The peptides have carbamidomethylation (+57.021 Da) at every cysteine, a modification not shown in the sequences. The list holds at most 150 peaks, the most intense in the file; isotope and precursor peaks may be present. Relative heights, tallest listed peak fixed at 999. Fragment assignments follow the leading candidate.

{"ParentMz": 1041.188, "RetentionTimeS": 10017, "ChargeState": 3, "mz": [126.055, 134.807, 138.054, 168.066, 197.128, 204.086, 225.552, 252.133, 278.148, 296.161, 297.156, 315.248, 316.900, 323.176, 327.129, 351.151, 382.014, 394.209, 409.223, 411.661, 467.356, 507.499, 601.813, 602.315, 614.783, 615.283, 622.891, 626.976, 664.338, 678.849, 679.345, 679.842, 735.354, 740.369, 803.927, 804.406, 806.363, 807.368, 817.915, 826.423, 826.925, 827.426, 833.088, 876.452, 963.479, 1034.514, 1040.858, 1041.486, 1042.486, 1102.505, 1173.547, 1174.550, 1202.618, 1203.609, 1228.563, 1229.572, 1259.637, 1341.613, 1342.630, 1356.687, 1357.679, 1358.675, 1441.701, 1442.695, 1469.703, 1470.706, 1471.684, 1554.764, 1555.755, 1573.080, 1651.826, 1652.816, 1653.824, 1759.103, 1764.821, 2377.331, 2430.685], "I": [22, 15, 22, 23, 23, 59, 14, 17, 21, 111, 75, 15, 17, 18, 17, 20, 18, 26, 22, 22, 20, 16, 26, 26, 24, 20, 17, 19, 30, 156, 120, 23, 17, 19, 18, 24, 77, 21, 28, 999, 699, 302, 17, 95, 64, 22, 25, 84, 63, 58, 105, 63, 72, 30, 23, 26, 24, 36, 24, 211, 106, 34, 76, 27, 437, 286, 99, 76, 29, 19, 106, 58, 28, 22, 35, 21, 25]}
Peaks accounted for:
409.223	y3
876.452	y7
963.479	y8
1034.514	y9
1202.618	y11
601.813	y11++
1259.637	y12
1356.687	y13
678.849	y13++
1554.764	y15
1651.826	y16
826.423	y16++
664.338	b7
1102.505	b11
1173.547	b12
1341.613	b14
1469.703	b15
735.354	b15++
1764.821	b18
817.915	y16-NH3++
1441.701	a15
197.128	int(VP)
252.133	int(PGP)
278.148	int(PPT-H2O)
296.161	int(PPT)
297.156	int(PAQ)
394.209	int(PAQP)
602.315	y11++ isotope
679.345	y13++ isotope
679.842	y13++ 2nd isotope
826.925	y16++ isotope
827.426	y16++ 2nd isotope
1174.550	b12 isotope
1357.679	y13 isotope
1358.675	y13 2nd isotope
1442.695	a15 isotope
1470.706	b15 isotope
1555.755	y15 isotope
1652.816	y16 isotope
1653.824	y16 2nd isotope
Possible identities:
1. AAVPTSHPPEDAPAQPPTPGPAASPEQLSFR at M+1 [90%]
Modifications: none
Molecular formula: C138H210N38O45
Organism: Homo sapiens
Precursor neutral mass: 3120.542 Da (M+1 peak)
Order not fixed by the main ion series: A1-H7, P8-D11, P13-A14, P17-T18, P21-A22, P25-L28, S29-R31

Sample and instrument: The origin of the sample is Homo sapiens. Recorded for this sample: fraction: 03. Precursors were fragmented using HCD.